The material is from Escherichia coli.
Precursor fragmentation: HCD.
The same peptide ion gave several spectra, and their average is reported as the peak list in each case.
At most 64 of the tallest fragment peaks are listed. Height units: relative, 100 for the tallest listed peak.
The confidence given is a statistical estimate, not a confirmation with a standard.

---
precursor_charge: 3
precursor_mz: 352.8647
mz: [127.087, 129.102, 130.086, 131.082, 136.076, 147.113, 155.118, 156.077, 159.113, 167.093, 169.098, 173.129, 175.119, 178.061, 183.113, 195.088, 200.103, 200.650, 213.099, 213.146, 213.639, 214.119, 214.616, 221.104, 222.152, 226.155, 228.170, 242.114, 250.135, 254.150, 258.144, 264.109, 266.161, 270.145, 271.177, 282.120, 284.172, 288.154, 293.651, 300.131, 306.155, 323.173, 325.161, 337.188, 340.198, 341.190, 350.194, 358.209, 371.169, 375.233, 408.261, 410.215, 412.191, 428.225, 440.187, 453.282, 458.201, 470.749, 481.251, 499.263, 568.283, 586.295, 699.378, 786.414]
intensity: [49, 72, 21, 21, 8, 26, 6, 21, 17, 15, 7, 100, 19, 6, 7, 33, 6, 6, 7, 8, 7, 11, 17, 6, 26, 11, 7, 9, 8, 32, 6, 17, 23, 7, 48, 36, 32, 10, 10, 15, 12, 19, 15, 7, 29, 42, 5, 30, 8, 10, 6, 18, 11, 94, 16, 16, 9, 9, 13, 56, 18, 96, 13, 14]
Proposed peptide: (carb)-VKSISASGHK
Probability: 0.90
Could also be: VK(carb)SISASGHK [0.10]
Order not shown by the fragments: V1-K2
Marked peaks (first sequence):
* 147.11 = y1
* 284.17 = y2
* 341.19 = y3
* 428.23 = y4
* 214.62 = y4(2+)
* 499.26 = y5
* 250.14 = y5(2+)
* 586.30 = y6
* 293.65 = y6(2+)
* 699.38 = y7
* 350.19 = y7(2+)
* 786.41 = y8
* 271.18 = b2
* 358.21 = b3
* 129.10 = y1-H2O
* 130.09 = y1-NH3
* 266.16 = y2-H2O
* 410.22 = y4-H2O
* 481.25 = y5-H2O
* 568.28 = y6-H2O
* 254.15 = b2-NH3
* 127.09 = b2-H2O(2+)
* 340.20 = b3-H2O
* 453.28 = b4-H2O
* 167.09 = int. GH-CO
* 195.09 = int. GH
* 264.11 = int. SGH-H2O
* 270.15 = int. SIS-H2O
* 282.12 = int. SGH
* 288.15 = int. SIS